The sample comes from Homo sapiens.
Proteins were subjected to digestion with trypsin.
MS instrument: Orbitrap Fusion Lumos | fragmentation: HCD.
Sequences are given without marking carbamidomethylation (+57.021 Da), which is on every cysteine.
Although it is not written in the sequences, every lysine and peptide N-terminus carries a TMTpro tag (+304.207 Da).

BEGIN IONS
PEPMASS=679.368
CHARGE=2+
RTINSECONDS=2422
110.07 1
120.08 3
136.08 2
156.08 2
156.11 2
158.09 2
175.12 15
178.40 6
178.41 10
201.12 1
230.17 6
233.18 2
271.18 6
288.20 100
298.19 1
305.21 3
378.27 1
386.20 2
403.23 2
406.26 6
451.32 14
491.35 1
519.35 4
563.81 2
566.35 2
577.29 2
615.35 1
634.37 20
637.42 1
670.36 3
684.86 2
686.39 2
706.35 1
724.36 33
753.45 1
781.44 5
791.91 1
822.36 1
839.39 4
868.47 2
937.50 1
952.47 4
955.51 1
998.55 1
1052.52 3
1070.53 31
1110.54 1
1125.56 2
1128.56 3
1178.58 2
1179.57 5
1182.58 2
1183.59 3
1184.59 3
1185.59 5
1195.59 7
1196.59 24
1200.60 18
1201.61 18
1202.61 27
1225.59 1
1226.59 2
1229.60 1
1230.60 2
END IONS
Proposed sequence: TIDFSSDLR
Estimated probability: 99%
Matched intensity: 58%
Bonds covered: 8 of 8
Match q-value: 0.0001
From protein: Serine/threonine-protein kinase LATS1 (LATS1, O95835)
Protein positions: 1012-1020
Protein's organism: Homo sapiens
Precursor neutral mass: 1356.721 Da
Stretches of unproven order: none
Matched peaks:
288.20 y2
724.36 y6
1070.53 b7
634.37 b3
175.12 y1
406.26 b1
271.18 y2-NH3
781.44 b4
952.47 y8
839.39 y7
519.35 b2
670.36 prec-H2O^2
120.08 immonium F
305.21 cleaved tag
1052.52 b7-H2O
158.09 y1-NH3
386.20 y3-NH3
868.47 b5
577.29 y5
403.23 y3
937.50 b6-H2O
706.35 y6-H2O
378.27 a1
955.51 b6
491.35 a2
753.45 a4
822.36 y7-NH3